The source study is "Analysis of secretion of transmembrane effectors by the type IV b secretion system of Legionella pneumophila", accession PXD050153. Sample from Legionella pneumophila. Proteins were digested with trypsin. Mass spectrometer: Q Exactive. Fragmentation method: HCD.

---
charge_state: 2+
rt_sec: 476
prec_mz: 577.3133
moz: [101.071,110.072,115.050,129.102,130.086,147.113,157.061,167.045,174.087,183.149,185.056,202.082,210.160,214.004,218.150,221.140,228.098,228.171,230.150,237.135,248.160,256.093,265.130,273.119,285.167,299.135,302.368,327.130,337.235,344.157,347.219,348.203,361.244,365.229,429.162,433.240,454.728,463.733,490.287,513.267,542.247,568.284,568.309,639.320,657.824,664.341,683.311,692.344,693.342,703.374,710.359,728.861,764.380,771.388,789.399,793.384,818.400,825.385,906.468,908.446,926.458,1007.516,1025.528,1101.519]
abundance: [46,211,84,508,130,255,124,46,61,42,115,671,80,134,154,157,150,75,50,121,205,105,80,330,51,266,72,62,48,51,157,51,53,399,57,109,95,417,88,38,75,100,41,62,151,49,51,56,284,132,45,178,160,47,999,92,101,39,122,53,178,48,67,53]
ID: KVHPSDEITK - 99%
Modifications: none
Formula: C50H84N14O17
Theoretical neutral mass: 1152.6139 Da
Mass error: -1.6 ppm
Bonds covered: 8 of 9
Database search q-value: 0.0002
Peptide ends: one end was not made by the enzyme
Marked peaks: 110.072 is imm H, 129.102 is y1-H2O, 130.086 is y1-NH3, 147.113 is y1, 210.160 is b2-H2O, 228.171 is b2, 230.150 is y2-H2O, 237.135 is int VH, 248.160 is y2, 337.235 is a3, 347.219 is b3-H2O, 348.203 is b3-NH3, 361.244 is y3, 365.229 is b3, 429.162 is int PSDE, 454.728 is y8-H2O++, 463.733 is y8++, 490.287 is y4, 513.267 is y9++, 542.247 is int PSDEI, 568.309 is precursor-H2O++, 664.341 is b6, 692.344 is y6, 771.388 is y7-H2O, 789.399 is y7, 793.384 is b7, 906.468 is b8, 908.446 is y8-H2O, 926.458 is y8, 1007.516 is b9, 1025.528 is y9